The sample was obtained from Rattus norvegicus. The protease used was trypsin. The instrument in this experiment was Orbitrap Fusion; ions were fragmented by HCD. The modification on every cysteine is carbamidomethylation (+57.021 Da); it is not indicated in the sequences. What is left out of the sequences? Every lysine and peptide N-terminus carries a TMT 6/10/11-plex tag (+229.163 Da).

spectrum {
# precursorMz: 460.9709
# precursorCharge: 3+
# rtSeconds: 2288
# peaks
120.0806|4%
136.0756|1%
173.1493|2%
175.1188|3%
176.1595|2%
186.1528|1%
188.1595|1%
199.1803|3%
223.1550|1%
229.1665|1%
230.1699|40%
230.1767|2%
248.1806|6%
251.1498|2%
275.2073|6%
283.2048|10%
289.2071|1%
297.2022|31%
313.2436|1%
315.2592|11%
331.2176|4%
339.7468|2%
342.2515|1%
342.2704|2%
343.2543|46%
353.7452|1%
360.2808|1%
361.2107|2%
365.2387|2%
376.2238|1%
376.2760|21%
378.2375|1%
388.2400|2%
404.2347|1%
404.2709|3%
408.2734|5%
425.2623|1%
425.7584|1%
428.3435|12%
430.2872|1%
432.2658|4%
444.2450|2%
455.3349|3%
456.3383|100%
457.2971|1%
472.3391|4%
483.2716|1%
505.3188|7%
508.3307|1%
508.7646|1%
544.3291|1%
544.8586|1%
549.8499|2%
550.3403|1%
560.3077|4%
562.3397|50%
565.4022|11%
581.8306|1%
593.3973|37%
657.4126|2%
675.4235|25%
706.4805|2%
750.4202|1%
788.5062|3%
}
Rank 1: LIHLLGEK, very strong
Formula: C59[13C]8H115N13[15N]2O15
Monoisotopic mass: 1379.8906 Da
Explained intensity: 80%
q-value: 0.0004
Protein match: Patatin-like phospholipase domain-containing protein 7 (Pnpla7, Q5BK26)
Species: Rattus norvegicus
Order not fixed by the main ion series: none
Ions assigned:
| m/z | ion |
|---|---|
| 223.1550 | int IH-CO |
| 230.1699 | whole tag |
| 251.1498 | int IH |
| 297.2022 | b3(2+) |
| 315.2592 | a1 |
| 343.2543 | b1 |
| 353.7452 | b4(2+) |
| 376.2760 | y1 |
| 428.3435 | a2 |
| 456.3383 | b2 |
| 505.3188 | y2 |
| 544.3291 | y3-H2O |
| 562.3397 | y3 |
| 565.4022 | a3 |
| 593.3973 | b3 |
| 657.4126 | y4-H2O |
| 675.4235 | y4 |
| 706.4805 | b4 |
| 788.5062 | y5 |